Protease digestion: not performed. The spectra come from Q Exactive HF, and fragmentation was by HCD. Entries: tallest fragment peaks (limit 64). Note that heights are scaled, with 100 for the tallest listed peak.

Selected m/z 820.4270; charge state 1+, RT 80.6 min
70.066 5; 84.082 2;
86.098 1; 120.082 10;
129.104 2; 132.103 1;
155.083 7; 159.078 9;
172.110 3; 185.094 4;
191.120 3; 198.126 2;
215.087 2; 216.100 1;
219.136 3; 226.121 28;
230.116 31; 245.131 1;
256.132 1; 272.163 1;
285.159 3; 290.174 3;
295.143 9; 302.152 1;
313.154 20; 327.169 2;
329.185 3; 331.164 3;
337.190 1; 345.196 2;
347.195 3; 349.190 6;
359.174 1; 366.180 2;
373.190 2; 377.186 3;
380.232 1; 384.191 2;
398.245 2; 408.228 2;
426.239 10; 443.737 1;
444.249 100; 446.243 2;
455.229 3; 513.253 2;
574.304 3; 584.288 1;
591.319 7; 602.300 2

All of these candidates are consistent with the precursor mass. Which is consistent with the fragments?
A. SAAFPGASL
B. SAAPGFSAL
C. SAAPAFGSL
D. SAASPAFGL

Answer: A (SAAFPGASL). Series b and y, matched ions: 10 for A, 7 for B, 7 for C and 4 for D.

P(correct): 99%
Interpreted peaks:
| m/z | ion |
|---|---|
| 70.066 | P immonium |
| 86.098 | L/I immonium |
| 120.082 | F immonium |
| 132.103 | y1+ |
| 155.083 | PG internal |
| 159.078 | b2+ |
| 216.100 | GAS internal |
| 219.136 | y2+ |
| 226.121 | PGA internal |
| 230.116 | b3+ |
| 245.131 | FP internal |
| 272.163 | y3-H2O+ |
| 290.174 | y3+ |
| 302.152 | FPG internal |
| 313.154 | PGAS internal |
| 329.185 | y4-H2O+ |
| 347.195 | y4+ |
| 349.190 | a4+ |
| 359.174 | b4-H2O+ |
| 373.190 | AFPG internal |
| 377.186 | b4+ |
| 426.239 | y5-H2O+ |
| 444.249 | y5+ |
| 513.253 | b6-H2O+ |
| 574.304 | a7+ |
| 584.288 | b7-H2O+ |
| 591.319 | y6+ |
| 602.300 | b7+ |